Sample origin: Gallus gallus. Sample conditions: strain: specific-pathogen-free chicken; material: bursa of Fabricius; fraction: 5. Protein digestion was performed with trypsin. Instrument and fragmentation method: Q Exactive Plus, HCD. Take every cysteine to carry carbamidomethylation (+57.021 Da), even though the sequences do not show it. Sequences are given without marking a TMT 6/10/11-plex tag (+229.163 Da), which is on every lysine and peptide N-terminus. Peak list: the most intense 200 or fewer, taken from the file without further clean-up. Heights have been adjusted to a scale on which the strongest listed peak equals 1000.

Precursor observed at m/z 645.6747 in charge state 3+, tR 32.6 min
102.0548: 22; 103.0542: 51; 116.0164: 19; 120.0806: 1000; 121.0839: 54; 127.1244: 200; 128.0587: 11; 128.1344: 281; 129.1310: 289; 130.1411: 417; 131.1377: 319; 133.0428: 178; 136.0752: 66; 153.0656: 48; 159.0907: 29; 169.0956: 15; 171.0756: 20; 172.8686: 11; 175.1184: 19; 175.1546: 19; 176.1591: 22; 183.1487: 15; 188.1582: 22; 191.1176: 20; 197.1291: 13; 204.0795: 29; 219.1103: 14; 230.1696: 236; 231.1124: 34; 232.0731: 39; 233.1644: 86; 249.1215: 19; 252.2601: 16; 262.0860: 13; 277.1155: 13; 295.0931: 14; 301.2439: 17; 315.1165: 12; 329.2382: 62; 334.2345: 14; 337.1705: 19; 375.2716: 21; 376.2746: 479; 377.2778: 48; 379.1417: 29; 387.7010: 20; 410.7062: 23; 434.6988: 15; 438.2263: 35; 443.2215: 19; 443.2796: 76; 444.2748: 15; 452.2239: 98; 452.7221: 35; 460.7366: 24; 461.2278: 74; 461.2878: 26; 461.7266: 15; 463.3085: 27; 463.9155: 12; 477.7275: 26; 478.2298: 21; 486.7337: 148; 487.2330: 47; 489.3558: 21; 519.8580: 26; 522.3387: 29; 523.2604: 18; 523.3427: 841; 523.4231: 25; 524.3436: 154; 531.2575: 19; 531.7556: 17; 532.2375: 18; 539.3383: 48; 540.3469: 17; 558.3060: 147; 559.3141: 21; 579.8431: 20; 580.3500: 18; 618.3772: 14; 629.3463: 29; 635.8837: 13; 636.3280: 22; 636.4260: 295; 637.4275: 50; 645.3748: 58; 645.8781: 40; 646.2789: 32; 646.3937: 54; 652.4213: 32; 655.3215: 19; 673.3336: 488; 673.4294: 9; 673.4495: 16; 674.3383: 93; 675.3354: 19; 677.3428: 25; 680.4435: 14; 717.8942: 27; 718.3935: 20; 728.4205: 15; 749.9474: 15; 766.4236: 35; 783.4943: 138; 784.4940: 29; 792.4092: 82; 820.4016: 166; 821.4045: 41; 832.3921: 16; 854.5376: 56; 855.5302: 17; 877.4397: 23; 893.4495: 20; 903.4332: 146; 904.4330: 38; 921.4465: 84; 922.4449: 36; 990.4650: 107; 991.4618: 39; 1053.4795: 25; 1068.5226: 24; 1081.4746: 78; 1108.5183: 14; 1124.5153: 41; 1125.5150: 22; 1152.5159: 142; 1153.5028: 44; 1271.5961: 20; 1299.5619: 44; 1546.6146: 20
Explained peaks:
376.2746: y1 +K
523.3427: y2 +F
636.4260: y3 +I
783.4943: y4 +F
854.5376: y5 +A
329.2382: b1 +V
443.2796: b2 +N
558.3060: b3 +N(+0.98)
673.3336: b4 +D
820.4016: b5 +F
921.4465: b6 +T
1081.4746: b7 +C
1152.5159: b8 +A
655.3215: b4-H2O
903.4332: b6-H2O
301.2439: a1
792.4092: a5
893.4495: a6
1053.4795: a7
1124.5153: a8
191.1176: AF-CO internal
204.0795: CA-CO internal
219.1103: AF internal
231.1124: FT-H2O internal
232.0731: CA internal
249.1215: FT internal
262.0860: TC internal
379.1417: CAF internal
120.0806: imm F
133.0428: imm C(cam)
230.1696: whole tag
127.1244: reporter
128.1344: reporter
129.1310: reporter
130.1411: reporter
131.1377: reporter
121.0839: imm F isotope
377.2778: y1 isotope
524.3436: y2 isotope
559.3141: b3 isotope
637.4275: y3 isotope
674.3383: b4 isotope
675.3354: b4 2nd isotope
784.4940: y4 isotope
821.4045: b5 isotope
904.4330: b6-H2O isotope
922.4449: b6 isotope
1125.5150: a8 isotope
Putative peptide: VNN(+0.98)DFTCAFIFK
Confidence in the match: high
Mods: deamidation on N3 | Chemical formula: C84[13C]8H137N17[15N]2O24S | Precursor error: +0.5 ppm | Share of listed intensity explained: 75% | Precursor neutral mass: 1934.002 Da | Stretches of unproven order: none